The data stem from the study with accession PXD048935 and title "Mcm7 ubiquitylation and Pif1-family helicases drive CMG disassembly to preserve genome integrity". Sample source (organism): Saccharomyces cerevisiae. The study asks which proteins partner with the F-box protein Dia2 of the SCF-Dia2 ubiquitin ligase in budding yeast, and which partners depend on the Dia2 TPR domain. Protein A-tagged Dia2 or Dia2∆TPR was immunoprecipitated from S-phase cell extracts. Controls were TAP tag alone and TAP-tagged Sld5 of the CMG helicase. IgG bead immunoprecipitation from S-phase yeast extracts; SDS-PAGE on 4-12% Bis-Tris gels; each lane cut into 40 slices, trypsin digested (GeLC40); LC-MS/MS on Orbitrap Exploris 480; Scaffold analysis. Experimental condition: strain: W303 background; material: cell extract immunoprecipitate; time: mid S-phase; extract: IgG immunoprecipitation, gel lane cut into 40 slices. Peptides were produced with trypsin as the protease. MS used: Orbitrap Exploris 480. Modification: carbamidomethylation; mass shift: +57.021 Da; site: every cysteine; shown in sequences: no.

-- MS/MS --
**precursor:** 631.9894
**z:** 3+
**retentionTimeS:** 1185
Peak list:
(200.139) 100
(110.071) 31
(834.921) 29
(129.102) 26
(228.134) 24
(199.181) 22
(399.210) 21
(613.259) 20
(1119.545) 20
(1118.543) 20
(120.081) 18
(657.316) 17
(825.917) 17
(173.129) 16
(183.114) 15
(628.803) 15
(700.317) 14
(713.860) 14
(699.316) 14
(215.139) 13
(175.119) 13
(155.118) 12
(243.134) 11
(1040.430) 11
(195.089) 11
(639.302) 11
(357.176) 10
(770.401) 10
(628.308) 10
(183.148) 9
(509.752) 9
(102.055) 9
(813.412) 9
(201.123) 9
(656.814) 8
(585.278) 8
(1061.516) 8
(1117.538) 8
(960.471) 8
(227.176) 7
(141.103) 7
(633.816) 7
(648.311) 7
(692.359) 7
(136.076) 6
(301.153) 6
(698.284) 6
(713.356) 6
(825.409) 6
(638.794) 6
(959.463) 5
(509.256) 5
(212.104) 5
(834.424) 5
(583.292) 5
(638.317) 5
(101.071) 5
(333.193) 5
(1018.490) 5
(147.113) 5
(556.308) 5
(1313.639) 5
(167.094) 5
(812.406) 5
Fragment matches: {"175.119": "y1+", "399.210": "y3+", "585.278": "y5+", "699.316": "y6+", "812.406": "y7+", "959.463": "y8+", "1117.538": "y10+", "228.134": "b2+", "357.176": "b3+", "825.409": "y15-NH3++", "200.139": "a2+", "102.055": "immonium E", "110.071": "immonium H", "120.081": "immonium F"}
Best match: NIELIGHGTFLNADHSR
Confidence: almost certain
Modified residues: none | Molecular formula: C82H128N26O26 | Error: -1.5 ppm | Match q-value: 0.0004 | Source protein: Ribosome biogenesis protein TSR1 (TSR1, Q07381)